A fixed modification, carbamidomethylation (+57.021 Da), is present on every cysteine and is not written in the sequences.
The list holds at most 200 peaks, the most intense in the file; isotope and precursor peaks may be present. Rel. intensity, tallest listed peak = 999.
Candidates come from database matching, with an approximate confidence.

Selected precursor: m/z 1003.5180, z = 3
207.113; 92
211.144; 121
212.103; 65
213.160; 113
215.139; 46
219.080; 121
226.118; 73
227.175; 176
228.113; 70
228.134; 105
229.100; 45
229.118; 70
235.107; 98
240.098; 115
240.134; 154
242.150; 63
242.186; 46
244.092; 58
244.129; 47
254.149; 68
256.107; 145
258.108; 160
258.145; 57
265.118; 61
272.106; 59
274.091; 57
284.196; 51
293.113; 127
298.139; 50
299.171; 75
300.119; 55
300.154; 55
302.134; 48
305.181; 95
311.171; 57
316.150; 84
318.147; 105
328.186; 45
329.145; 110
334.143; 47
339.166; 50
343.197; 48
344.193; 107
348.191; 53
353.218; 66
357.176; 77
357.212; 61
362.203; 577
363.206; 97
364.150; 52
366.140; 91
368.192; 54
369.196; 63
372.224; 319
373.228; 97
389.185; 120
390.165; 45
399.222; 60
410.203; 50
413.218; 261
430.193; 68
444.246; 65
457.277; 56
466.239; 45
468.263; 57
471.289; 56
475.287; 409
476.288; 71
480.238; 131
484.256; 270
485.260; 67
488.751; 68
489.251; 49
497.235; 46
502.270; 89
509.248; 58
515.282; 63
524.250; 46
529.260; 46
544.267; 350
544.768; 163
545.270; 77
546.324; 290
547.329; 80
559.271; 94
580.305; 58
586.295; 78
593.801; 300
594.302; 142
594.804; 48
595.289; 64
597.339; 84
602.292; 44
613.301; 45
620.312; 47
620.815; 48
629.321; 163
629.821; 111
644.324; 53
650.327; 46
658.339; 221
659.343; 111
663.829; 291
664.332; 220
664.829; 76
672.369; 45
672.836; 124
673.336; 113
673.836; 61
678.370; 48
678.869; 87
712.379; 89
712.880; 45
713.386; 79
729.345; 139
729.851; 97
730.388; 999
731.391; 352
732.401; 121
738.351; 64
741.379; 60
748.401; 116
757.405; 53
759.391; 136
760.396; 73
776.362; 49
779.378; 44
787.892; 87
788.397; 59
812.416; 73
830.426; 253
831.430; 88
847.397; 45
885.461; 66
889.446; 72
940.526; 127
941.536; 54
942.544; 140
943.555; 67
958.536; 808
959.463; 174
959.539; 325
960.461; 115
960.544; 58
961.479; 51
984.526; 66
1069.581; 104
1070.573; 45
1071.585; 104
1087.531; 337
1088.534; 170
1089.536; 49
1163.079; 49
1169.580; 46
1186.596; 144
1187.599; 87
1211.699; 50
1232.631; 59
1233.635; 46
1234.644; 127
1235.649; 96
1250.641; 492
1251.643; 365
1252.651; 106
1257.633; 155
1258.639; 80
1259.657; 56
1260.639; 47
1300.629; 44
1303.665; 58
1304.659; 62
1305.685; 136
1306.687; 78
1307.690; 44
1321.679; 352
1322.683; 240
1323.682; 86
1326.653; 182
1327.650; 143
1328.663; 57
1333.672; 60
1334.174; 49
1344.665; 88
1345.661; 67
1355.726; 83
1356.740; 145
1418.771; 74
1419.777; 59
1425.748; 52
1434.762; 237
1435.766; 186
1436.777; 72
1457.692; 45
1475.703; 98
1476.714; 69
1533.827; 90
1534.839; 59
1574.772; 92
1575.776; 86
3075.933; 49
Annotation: internal-AY-CO at 207.113 | internal-PI at 211.144 | internal-VI at 213.160 | internal-SM at 219.080 | internal-QV at 228.134 | internal-DL at 229.118 | internal-AY at 235.107 | internal-EQ-H2O at 240.098 | internal-VAS-H2O at 240.134 | internal-AIG at 242.150 | internal-LK at 242.186 | internal-KD at 244.129 | internal-EQ at 258.108 | internal-VAS at 258.145 | internal-YE-CO at 265.118 | internal-VIA at 284.196 | internal-YE at 293.113 | b3-H2O at 298.139 | internal-QVA at 299.171 | internal-TAE at 302.134 | y3 at 305.181 | b3 at 316.150 | internal-SMV at 318.147 | internal-AEQ at 329.145 | internal-EQV-H2O at 339.166 | internal-KDV at 343.197 | y4-H2O at 344.193 | internal-IAY at 348.191 | internal-EQV at 357.176 | internal-DLK at 357.212 | y4 at 362.203 | y4 isotope at 363.206 | internal-AYE at 364.150 | internal-VASM at 389.185 | internal-YEP at 390.165 | internal-PIW[+15.9949] at 413.218 | internal-TAEQ at 430.193 | b4 at 444.246 | y5-H2O at 457.277 | y5 at 475.287 | y5 isotope at 476.288 | b9²⁺ at 480.238 | internal-PIW[+15.9949]A at 484.256 | internal-PIW[+15.9949]A isotope at 485.260 | b10²⁺ at 544.267 | b10²⁺ isotope at 544.768 | b10²⁺ 2nd isotope at 545.270 | y6 at 546.324 | y6 isotope at 547.329 | b5 at 559.271 | b11²⁺ at 593.801 | b11²⁺ isotope at 594.302 | b11²⁺ 2nd isotope at 594.804 | internal-PIW[+15.9949]AI at 597.339 | b12-H2O²⁺ at 620.312 | b12-H2O²⁺ isotope at 620.815 | b12²⁺ at 629.321 | b12²⁺ isotope at 629.821 | b6 at 658.339 | b6 isotope at 659.343 | b13-H2O²⁺ at 663.829 | b13-H2O²⁺ isotope at 664.332 | b13-H2O²⁺ 2nd isotope at 664.829 | b13²⁺ at 672.836 | b13²⁺ isotope at 673.336 | b13²⁺ 2nd isotope at 673.836 | b14-H2O²⁺ at 729.345 | b14-H2O²⁺ isotope at 729.851 | y7-H2O at 730.388 | a7 at 731.391 | a7 isotope at 732.401 | b14²⁺ at 738.351 | b7-H2O at 741.379 | y7 at 748.401 | b7 at 759.391 | b7 isotope at 760.396 | b15-NH3²⁺ at 779.378 | b15²⁺ at 787.892 | b15²⁺ isotope at 788.397 | b8-H2O at 812.416 | b8 at 830.426 | b8 isotope at 831.430 | y9-H2O at 940.526 | y9-H2O isotope at 941.536 | y9 at 958.536 | b9 at 959.463 | y9 isotope at 959.539 | b9 isotope at 960.461 | y9 2nd isotope at 960.544 | b18²⁺ at 961.479 | b10 at 1087.531 | b10 isotope at 1088.534 | b10 2nd isotope at 1089.536 | b11 at 1186.596 | b11 isotope at 1187.599 | y11-H2O at 1232.631 | y11-H2O isotope at 1233.635 | y11 at 1250.641 | y11 isotope at 1251.643 | y11 2nd isotope at 1252.651 | b12 at 1257.633 | b12 isotope at 1258.639 | y12-H2O at 1303.665 | y12-NH3 at 1304.659 | y12 at 1321.679 | y12 isotope at 1322.683 | y12 2nd isotope at 1323.682 | b13-H2O at 1326.653 | b13-H2O isotope at 1327.650 | b13-H2O 2nd isotope at 1328.663 | b13 at 1344.665 | b13 isotope at 1345.661 | y13 at 1434.762 | y13 isotope at 1435.766 | y13 2nd isotope at 1436.777 | b14-H2O at 1457.692 | b14 at 1475.703 | b14 isotope at 1476.714 | y14 at 1533.827 | y14 isotope at 1534.839 | b15 at 1574.772 | b15 isotope at 1575.776
What it could be:
1. SDLKDVTAEQVASMVIAYEPIW[+15.9949]AIGTGK 0.98
Modified residues: oxidation on W22
Theoretical neutral mass: 3007.5212 Da
Error: +3.6 ppm
Intensity explained: 76%
Protein match: Triosephosphate isomerase (tpiA, C7GDN1)
Protein positions: 149-176
Observed mass: 3007.532 Da

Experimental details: Source organism: Roseburia intestinalis L1-82. The sample: strain: L1-82; genome: PRJNA30005; medium: YCFA with 0.5% glucose; time: mid-exponential phase. Enzymatic digestion was performed using trypsin. Mass spectrometer: Q Exactive. Fragmentation method: HCD.